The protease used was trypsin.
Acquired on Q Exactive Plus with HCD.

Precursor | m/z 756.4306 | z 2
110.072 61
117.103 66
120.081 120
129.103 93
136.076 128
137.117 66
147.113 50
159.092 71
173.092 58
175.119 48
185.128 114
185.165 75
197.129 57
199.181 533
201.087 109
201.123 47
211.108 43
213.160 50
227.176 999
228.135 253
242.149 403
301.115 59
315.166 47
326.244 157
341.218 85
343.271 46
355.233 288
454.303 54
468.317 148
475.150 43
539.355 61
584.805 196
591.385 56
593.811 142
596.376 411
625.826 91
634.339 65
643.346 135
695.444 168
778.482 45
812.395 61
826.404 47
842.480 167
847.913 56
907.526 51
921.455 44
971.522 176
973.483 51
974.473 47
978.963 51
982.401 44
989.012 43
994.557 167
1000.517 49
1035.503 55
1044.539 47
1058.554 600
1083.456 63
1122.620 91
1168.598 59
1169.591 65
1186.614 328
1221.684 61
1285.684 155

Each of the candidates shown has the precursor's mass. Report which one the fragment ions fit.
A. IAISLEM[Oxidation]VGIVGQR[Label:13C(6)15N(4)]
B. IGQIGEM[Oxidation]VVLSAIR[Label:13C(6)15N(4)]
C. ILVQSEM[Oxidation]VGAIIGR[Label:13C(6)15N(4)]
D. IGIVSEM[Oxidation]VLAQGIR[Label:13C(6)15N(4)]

Option C: ILVQSEM[Oxidation]VGAIIGR[Label:13C(6)15N(4)].

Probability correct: 99%
Peaks accounted for:
227.176 → b2
1058.554 → y10
199.181 → a2
596.376 → y6
242.149 → y2
1186.614 → y11
355.233 → y3
228.135 → VQ internal
584.805 → y11-18^2+
971.522 → y9
695.444 → y7
842.480 → y8
994.557 → y10-64
326.244 → b3
1285.684 → y12
468.317 → y4
593.811 → y11^2+
643.346 → y12^2+
185.128 → y1
1122.620 → y11-64
341.218 → LVQ internal
185.165 → LV-28 internal
634.339 → y12-18^2+
1169.591 → y11-17
1221.684 → y12-64
539.355 → y5
1168.598 → y11-18
454.303 → b4
907.526 → y9-64
213.160 → LV internal
315.166 → VQS internal
1044.539 → b10
778.482 → y8-64